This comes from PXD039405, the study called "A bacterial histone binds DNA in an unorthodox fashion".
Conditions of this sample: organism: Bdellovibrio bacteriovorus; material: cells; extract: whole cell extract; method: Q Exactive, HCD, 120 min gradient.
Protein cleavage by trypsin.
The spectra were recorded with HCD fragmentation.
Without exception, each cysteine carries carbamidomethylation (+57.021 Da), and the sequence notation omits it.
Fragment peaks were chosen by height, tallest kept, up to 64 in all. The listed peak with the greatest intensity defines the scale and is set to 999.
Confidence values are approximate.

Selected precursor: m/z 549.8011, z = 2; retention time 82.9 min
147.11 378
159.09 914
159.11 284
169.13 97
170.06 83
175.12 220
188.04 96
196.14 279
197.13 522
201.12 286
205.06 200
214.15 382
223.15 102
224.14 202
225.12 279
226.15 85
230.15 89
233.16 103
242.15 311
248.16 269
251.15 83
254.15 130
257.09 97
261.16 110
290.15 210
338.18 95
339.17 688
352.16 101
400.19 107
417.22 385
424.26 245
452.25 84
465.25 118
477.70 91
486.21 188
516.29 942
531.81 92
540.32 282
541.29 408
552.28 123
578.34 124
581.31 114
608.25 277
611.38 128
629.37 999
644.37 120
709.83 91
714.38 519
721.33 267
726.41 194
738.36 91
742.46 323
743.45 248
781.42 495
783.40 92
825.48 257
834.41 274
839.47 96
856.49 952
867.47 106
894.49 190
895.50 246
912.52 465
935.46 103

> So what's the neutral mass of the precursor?
Take the m/z, subtract 1.00728, multiply what remains by 2, and you get 1097.588 Da.

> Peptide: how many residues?
9 residues.

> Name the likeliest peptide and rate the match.
WSVDHLITK
Confidence: confident

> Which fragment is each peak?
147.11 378 y1
159.09 914 imm W
159.11 284 unassigned
169.13 97 unassigned
170.06 83 unassigned
175.12 220 unassigned
188.04 96 unassigned
196.14 279 unassigned
197.13 522 unassigned
201.12 286 unassigned
205.06 200 unassigned
214.15 382 unassigned
223.15 102 unassigned
224.14 202 unassigned
225.12 279 unassigned
226.15 85 unassigned
230.15 89 y2-H2O
233.16 103 unassigned
242.15 311 unassigned
248.16 269 y2
251.15 83 unassigned
254.15 130 unassigned
257.09 97 unassigned
261.16 110 unassigned
290.15 210 unassigned
338.18 95 unassigned
339.17 688 unassigned
352.16 101 int VDH
400.19 107 unassigned
417.22 385 b7-H2O++
424.26 245 unassigned
452.25 84 unassigned
465.25 118 int VDHL
477.70 91 unassigned
486.21 188 unassigned
516.29 942 unassigned
531.81 92 unassigned
540.32 282 unassigned
541.29 408 parent-NH3++
552.28 123 unassigned
578.34 124 unassigned
581.31 114 unassigned
608.25 277 unassigned
611.38 128 y5
629.37 999 unassigned
644.37 120 unassigned
709.83 91 unassigned
714.38 519 unassigned
721.33 267 unassigned
726.41 194 y6
738.36 91 b6
742.46 323 unassigned
743.45 248 unassigned
781.42 495 unassigned
783.40 92 unassigned
825.48 257 y7
834.41 274 unassigned
839.47 96 unassigned
856.49 952 unassigned
867.47 106 unassigned
894.49 190 y8-H2O
895.50 246 y8-NH3
912.52 465 y8
935.46 103 unassigned
Probably mixed in: QLNLLVQNR, charge 2, m/z 549.33; its peaks: 175.12 is y1, 242.15 is b2, 516.29 is y4, 629.37 is y5, 742.46 is y6, 856.49 is y7